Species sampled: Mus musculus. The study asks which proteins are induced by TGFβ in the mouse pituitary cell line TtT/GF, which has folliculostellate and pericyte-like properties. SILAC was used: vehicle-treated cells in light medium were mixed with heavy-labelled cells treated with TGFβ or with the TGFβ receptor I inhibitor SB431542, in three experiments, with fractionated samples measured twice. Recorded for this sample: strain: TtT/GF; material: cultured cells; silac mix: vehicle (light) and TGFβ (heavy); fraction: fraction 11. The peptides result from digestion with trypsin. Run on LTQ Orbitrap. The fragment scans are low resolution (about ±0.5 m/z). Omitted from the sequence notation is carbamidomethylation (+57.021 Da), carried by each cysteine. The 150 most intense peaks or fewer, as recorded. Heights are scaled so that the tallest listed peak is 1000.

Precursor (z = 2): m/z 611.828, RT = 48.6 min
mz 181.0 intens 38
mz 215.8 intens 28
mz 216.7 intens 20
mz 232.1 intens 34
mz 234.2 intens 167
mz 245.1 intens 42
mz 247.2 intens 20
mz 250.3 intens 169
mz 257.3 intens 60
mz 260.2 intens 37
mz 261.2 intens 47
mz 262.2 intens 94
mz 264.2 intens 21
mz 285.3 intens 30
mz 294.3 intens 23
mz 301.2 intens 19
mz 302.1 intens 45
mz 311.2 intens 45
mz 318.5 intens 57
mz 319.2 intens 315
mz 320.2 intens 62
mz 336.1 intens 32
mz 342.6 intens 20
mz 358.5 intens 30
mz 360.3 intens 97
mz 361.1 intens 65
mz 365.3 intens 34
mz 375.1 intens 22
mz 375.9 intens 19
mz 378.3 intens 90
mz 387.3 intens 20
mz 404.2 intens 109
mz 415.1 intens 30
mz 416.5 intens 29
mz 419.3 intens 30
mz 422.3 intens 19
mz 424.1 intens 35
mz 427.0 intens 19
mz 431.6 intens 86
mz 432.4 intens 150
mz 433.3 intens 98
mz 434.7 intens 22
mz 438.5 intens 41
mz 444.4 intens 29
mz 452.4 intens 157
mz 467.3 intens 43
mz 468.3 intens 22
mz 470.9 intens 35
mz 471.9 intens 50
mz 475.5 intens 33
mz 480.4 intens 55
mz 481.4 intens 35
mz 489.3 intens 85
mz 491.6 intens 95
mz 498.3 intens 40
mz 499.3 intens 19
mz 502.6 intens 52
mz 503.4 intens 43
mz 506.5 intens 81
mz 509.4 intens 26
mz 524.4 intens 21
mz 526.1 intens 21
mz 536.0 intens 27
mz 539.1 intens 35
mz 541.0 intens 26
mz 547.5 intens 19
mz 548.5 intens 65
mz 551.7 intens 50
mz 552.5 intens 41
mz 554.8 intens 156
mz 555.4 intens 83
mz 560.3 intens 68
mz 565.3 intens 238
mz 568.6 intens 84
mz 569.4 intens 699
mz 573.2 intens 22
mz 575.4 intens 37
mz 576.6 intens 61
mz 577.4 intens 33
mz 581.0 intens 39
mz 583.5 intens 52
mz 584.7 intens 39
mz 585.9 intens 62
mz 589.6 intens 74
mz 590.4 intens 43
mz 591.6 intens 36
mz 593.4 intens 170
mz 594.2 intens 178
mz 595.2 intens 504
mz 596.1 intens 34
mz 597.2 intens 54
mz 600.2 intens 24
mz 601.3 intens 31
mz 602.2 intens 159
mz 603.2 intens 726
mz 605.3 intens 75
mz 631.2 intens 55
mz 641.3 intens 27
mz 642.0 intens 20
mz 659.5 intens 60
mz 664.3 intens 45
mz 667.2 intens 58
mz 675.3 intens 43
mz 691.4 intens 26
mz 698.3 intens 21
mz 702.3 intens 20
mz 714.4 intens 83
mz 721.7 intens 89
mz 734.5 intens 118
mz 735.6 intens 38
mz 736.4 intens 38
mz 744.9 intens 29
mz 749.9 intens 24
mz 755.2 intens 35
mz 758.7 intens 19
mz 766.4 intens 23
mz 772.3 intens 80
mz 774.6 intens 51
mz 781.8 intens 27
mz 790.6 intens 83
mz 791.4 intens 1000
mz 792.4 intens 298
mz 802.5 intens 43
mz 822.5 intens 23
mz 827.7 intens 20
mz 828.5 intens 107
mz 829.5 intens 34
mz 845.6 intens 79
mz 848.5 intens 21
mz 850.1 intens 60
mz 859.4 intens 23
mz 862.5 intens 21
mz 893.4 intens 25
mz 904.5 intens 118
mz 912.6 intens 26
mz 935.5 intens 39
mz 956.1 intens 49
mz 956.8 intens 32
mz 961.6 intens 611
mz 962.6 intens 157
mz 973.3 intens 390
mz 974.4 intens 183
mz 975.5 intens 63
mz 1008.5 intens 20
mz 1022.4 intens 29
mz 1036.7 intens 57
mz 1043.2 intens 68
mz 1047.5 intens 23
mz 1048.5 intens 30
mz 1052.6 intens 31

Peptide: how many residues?
The peptide has 11 residues.

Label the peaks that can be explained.
y2 +GR (232.1), y3 +K (360.3), y8 (862.5), y9 +V (961.6), y10 2+ +F (554.8), b2 +NF (262.2), b2-NH3 (245.1), a2 (234.2), y4 or b4 (489.3), y7 or b7 (734.5), precursor-H2O 2+ (603.2), y9 13C (962.6)

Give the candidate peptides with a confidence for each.
NFVKGSTEKGR, probability 0.98

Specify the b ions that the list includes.
b2.

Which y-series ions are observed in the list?
y2, y3, y8, y9 and y10.

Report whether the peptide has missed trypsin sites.
Count: 2. Location: after K4 and K9.